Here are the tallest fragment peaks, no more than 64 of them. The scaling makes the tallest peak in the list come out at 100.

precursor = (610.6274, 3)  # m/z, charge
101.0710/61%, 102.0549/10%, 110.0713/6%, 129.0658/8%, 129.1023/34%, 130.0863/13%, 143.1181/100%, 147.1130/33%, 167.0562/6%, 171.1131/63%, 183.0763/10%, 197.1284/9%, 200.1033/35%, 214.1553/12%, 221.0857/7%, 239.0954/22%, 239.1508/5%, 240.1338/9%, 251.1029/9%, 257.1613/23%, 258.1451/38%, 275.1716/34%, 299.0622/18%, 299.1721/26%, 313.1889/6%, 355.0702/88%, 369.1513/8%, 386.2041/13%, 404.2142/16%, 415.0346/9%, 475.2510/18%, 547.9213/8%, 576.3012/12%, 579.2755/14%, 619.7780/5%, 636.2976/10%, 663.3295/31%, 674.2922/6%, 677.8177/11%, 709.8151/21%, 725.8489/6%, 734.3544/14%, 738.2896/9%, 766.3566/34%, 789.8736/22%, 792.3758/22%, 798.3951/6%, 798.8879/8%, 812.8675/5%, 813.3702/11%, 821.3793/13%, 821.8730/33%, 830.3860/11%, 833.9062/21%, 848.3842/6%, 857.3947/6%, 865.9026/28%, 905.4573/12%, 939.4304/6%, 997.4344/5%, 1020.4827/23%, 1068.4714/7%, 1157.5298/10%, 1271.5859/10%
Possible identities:
- VAQIM(+15.99)NHDLESTAEQK	secure
Calculated monoisotopic mass: 1828.8625 Da
Precursor error: -1.2 ppm
Backbone bonds with an ion: 15 of 15
From protein: Sporozoite and liver stage tryptophan-rich protein, putative (PF3D7_0830500, Q8IBD1)
Taxon: Plasmodium falciparum
Neutral mass: 1828.860 Da
Order taken from the database: none
Explained peaks: 101.0710 imm. Q, 102.0549 imm. E, 110.0713 imm. H, 129.1023 y(1)-H2O, 130.0863 y(1)-NH3, 143.1181 a(2), 147.1130 y(1), 171.1131 b(2), 200.1033 internal-AQ, 257.1613 y(2)-H2O, 258.1451 y(2)-NH3, 275.1716 y(2), 299.1721 b(3), 313.1889 internal-AQI, 386.2041 y(3)-H2O, 404.2142 y(3), 475.2510 y(4), 576.3012 y(5), 579.2755 y(10) 2+, 636.2976 y(11) 2+, 663.3295 y(6), 677.8177 y(12)-CH4SO 2+, 709.8151 y(12) 2+, 734.3544 y(13)-CH4SO 2+, 766.3566 y(13) 2+, 792.3758 y(7), 821.3793 y(14)-H2O 2+, 821.8730 y(14)-NH3 2+, 830.3860 y(14) 2+, 833.9062 y(15)-CH4SO 2+, 857.3947 y(15)-NH3 2+, 865.9026 y(15) 2+, 905.4573 y(8), 1020.4827 y(9), 1271.5859 y(11)

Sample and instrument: In terms of species, the sample is from Plasmodium falciparum 3D7. Sample details: material: schizonts (in human erythrocytes); extract: anti-HA immunoprecipitate, SDS-PAGE gel band; fraction: gel band D. Digestion was done with trypsin. Which instrument and fragmentation? Orbitrap Fusion Lumos and HCD.